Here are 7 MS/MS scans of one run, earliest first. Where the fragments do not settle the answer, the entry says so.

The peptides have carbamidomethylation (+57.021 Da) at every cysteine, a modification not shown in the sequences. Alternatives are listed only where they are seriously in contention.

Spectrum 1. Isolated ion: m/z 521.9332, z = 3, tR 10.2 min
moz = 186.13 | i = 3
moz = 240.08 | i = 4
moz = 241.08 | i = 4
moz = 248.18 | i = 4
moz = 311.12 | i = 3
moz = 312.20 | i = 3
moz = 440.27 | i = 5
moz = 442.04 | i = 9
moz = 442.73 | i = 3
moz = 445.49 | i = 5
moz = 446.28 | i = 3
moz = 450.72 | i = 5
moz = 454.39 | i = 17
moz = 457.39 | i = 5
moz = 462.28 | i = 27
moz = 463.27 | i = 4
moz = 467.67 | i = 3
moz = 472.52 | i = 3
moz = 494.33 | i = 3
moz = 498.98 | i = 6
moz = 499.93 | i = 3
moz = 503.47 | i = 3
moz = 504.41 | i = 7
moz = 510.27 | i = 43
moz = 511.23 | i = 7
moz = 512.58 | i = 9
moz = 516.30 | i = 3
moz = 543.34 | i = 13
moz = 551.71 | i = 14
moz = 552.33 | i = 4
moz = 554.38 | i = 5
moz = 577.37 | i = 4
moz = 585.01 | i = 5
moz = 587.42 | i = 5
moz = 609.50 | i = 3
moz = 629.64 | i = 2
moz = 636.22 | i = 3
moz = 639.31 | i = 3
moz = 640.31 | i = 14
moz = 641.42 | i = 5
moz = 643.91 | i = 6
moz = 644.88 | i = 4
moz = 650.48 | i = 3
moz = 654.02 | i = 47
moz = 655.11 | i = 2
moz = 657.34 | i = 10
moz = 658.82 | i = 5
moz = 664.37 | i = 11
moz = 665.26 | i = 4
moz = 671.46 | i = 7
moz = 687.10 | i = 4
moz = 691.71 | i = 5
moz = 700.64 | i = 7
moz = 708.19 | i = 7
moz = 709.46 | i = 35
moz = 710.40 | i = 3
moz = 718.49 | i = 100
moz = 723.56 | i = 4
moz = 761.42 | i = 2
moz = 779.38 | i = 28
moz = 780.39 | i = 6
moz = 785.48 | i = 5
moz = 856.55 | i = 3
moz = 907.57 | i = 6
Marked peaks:
248.18	y(2)
462.28	y(4)
577.37	y(5)
664.37	y(6)
779.38	y(7)
907.57	y(8)
454.39	y(8)++
554.38	y(10)++
654.02	y(12)++
718.49	y(13)++
457.39	b(4)
657.34	b(6)
785.48	b(7)
450.72	b(8)++
494.33	b(9)++
551.71	b(10)++
658.82	b(12)++
709.46	b(13)++
440.27	b(4)-NH3
510.27	b(5)-H2O
639.31	b(6)-H2O
640.31	b(6)-NH3
442.04	b(8)-H2O++ or b(8)-NH3++
463.27	y(4) 13C
641.42	b(6)-NH3 13C
665.26	y(6) 13C
780.39	y(7) 13C
Potential peptides: {"KEAQAEKDSDTLTK": "high, 99%"}
Modifications: none | Matched intensity: 72% | Organism: Staphylococcus aureus

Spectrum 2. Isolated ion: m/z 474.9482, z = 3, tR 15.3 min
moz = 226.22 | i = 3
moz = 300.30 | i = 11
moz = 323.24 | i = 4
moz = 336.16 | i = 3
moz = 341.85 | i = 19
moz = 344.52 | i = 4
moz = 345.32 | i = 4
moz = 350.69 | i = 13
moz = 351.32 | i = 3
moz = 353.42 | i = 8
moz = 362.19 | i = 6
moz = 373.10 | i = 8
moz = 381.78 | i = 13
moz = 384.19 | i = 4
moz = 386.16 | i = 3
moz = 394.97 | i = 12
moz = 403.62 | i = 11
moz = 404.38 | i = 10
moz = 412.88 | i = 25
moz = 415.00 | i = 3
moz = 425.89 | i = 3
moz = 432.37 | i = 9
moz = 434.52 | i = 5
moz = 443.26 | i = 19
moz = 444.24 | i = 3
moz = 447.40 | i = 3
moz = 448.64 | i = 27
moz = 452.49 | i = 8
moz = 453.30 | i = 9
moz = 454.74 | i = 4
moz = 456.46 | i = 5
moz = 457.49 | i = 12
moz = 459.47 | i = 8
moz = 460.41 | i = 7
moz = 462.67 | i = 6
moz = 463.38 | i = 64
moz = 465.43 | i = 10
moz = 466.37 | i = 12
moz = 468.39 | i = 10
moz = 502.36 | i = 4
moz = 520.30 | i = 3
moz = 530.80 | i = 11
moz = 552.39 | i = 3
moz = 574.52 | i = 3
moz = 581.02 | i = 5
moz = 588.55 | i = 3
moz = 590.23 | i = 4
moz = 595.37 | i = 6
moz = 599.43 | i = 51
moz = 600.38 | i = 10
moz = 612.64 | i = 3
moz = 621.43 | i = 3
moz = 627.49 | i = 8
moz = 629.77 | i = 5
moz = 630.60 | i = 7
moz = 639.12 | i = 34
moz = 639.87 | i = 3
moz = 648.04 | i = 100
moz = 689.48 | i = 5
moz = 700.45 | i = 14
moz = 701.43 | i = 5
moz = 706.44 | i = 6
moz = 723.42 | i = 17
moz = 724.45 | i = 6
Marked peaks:
502.36	y(4)
599.43	y(5)
300.30	y(5)++
700.45	y(6)
350.69	y(6)++
648.04	y(12)++
432.37	y(12)+++
226.22	b(2)
384.19	b(4)
595.37	b(6)
723.42	b(7)
412.88	b(8)++
639.12	b(12)++
353.42	b(7)-H2O++
600.38	y(5) 13C
701.43	y(6) 13C
724.45	b(7) 13C
Potential peptides: {"KPGTPNKTPLLEK": "high, 99%"}
Modifications: none | Matched intensity: 45% | Organism: Staphylococcus aureus

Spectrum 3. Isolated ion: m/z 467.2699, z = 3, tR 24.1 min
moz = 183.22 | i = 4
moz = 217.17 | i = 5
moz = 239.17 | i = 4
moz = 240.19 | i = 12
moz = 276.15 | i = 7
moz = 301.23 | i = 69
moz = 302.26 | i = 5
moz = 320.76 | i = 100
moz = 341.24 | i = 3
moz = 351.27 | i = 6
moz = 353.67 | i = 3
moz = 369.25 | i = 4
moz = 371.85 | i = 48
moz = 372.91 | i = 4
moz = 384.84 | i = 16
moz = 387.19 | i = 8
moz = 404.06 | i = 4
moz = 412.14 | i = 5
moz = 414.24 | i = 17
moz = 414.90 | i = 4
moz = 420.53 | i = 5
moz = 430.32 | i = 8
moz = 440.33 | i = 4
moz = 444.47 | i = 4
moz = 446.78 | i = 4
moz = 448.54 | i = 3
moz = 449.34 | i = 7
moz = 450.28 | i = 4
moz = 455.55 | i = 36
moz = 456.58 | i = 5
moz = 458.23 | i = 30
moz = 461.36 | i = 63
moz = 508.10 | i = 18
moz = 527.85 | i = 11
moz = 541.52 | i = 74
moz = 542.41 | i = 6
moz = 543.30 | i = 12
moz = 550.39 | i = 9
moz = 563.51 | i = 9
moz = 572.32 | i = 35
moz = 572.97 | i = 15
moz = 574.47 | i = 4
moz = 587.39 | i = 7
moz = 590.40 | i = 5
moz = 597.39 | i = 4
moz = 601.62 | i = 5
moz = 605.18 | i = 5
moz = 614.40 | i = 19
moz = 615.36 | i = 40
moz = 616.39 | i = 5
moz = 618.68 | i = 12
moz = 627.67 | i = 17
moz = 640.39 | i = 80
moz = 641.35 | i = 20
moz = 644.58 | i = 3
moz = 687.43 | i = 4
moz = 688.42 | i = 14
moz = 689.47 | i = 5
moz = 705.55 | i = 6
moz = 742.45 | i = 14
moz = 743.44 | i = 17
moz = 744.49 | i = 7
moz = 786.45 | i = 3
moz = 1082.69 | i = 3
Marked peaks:
301.23	y(3)
430.32	y(4)
543.30	y(5)
640.39	y(6)
320.76	y(6)++
384.84	y(7)++
458.23	y(8)++
508.10	y(9)++
572.32	y(10)++
550.39	b(9)++
412.14	y(4)-H2O
563.51	y(10)-H2O++
239.17	b(2)-H2O
240.19	b(2)-NH3
369.25	b(3)-NH3
614.40	b(5)-H2O
615.36	b(5)-NH3
742.45	b(6)-H2O
743.44	b(6)-NH3
371.85	b(6)-H2O++
541.52	b(9)-H2O++
627.67	b(11)++ or y(11)-H2O++
461.36	parent-H2O+++
616.39	b(5)-NH3 13C
641.35	y(6) 13C
744.49	b(6)-NH3 13C
Potential peptides: {"QKEVFKPIEPGK": "high, 99%"}
Modifications: none | Matched intensity: 74% | Organism: Staphylococcus aureus

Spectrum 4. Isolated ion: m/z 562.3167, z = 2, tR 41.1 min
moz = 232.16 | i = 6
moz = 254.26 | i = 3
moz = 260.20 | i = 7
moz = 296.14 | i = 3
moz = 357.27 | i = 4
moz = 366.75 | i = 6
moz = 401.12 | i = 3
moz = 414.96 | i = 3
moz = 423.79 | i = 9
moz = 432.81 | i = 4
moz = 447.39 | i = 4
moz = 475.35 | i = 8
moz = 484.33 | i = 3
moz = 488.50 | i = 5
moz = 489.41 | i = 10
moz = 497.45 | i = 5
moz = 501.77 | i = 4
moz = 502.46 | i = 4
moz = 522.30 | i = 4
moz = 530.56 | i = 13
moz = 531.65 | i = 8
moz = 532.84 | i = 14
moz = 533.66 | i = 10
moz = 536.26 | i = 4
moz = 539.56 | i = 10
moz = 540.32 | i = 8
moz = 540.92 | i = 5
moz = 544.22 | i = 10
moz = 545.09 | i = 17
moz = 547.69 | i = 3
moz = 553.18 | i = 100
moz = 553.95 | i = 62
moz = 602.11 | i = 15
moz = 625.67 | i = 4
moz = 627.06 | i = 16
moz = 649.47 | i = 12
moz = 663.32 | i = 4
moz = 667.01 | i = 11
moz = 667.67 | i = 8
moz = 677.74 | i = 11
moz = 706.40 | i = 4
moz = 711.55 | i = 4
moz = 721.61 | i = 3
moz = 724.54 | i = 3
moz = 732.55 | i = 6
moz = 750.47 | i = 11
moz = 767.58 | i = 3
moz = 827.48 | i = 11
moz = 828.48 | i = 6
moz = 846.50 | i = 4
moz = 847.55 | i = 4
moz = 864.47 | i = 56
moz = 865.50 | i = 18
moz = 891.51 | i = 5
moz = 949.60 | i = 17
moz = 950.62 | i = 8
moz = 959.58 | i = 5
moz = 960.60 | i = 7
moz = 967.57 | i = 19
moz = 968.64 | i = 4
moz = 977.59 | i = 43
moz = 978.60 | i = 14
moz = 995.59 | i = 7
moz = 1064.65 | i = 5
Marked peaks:
260.20	y(2)
475.35	y(4)
967.57	y(8)
254.26	b(2)
502.46	b(4)
649.47	b(5)
750.47	b(6)
864.47	b(7)
977.59	b(8)
489.41	b(8)++
357.27	y(3)-NH3
706.40	y(6)-NH3
846.50	b(7)-H2O
959.58	b(8)-H2O
960.60	b(8)-NH3
949.60	y(8)-H2O or a(8)
553.18	parent-H2O++
865.50	b(7) 13C
968.64	y(8) 13C
978.60	b(8) 13C
Potential peptides: {"RPFTFTNLK": "high, 99%"}
Modifications: none | Matched intensity: 50% | Organism: Staphylococcus aureus

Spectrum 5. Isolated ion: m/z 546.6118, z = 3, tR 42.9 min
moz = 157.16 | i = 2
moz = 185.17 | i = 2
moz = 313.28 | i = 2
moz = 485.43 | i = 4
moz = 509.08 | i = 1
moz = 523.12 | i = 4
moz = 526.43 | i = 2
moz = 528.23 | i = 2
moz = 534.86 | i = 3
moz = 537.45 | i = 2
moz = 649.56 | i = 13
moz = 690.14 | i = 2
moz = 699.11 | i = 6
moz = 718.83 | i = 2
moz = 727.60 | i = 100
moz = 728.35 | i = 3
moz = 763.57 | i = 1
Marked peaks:
526.43	y(4)
649.56	y(10)++
699.11	y(11)++
727.60	y(12)++
485.43	y(12)+++
523.12	y(13)+++
185.17	b(2)
Potential peptides: {"AIGVCNFNVHHLEK": "low, 45%", "AIGVCNFNVHHIEK": "low, 45%"}
The sequence fits with Ile and with Leu.

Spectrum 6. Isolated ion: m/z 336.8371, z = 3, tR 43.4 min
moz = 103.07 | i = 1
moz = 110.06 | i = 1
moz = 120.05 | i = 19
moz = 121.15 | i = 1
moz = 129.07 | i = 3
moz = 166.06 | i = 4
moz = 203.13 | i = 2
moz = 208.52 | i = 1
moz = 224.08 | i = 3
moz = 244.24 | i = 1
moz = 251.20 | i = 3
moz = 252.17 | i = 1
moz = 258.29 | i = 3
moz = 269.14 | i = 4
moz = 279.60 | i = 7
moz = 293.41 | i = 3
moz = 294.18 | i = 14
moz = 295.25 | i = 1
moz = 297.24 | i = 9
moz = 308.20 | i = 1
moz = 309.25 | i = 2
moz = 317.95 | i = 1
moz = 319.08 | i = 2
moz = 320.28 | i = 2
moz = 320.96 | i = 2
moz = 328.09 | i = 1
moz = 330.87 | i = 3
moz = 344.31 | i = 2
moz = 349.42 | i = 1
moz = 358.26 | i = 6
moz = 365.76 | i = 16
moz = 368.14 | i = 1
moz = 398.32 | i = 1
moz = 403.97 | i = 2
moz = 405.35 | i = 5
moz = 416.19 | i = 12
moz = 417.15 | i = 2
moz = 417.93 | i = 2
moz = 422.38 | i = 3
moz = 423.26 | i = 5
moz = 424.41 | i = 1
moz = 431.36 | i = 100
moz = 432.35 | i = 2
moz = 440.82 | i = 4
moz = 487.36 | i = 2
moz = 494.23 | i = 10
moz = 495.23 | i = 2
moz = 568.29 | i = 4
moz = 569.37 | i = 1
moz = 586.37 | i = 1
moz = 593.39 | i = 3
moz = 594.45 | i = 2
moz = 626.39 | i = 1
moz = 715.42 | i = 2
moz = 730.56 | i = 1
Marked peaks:
294.18	y(2)
423.26	y(3)
494.23	y(4)
593.39	y(5)
297.24	y(5)++
365.76	y(6)++
431.36	y(7)++
416.19	b(3)
258.29	b(4)++
715.42	b(6)
358.26	b(6)++
129.07	y(1)-H2O
568.29	b(5)-H2O
251.20	a(2)
120.05	Imm-F
417.15	b(3) 13C
424.41	y(3) 13C
495.23	y(4) 13C
569.37	b(5)-H2O 13C
Potential peptides: {"FMHVAEFK": "high, 99%"}
Modifications: none | Matched intensity: 73% | Organism: Staphylococcus aureus

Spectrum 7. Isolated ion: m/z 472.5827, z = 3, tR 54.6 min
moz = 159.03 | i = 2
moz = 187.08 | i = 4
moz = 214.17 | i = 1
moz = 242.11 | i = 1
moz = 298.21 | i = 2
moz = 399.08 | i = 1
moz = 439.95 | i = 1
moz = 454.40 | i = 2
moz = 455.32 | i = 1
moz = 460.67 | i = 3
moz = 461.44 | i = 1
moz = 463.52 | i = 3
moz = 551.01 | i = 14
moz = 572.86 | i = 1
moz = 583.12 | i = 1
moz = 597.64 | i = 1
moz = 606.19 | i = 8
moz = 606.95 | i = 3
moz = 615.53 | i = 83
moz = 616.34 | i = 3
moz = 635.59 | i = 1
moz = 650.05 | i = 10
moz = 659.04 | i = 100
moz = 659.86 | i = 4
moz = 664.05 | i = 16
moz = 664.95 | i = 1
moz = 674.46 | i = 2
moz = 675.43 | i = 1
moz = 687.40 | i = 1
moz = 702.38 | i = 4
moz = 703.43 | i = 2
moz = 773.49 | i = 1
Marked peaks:
551.01	y(8)++
615.53	y(9)++
659.04	y(10)++
187.08	b(2)
606.19	y(9)-H2O++
650.05	y(10)-H2O++
Potential peptides: {"VSEYNFYRPLK": "fairly high, 90%"}
Modifications: none | Matched intensity: 78% | Organism: Staphylococcus aureus

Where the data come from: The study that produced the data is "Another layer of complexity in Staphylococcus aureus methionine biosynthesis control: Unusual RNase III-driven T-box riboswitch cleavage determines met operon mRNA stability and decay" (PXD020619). Organism(s): Staphylococcus aureus subsp. aureus str. Newman. The sample: strain: Newman; material: cells; medium: chemically defined medium without methionine; treatment: methionine addition after methionine deprivation; dose: 10 mM methionine; time: 240 min after methionine addition; method: Orbitrap Elite, label-free. For digestion, trypsin was used. The fragments were produced by CID. Fragment m/z values are accurate only to about 0.5.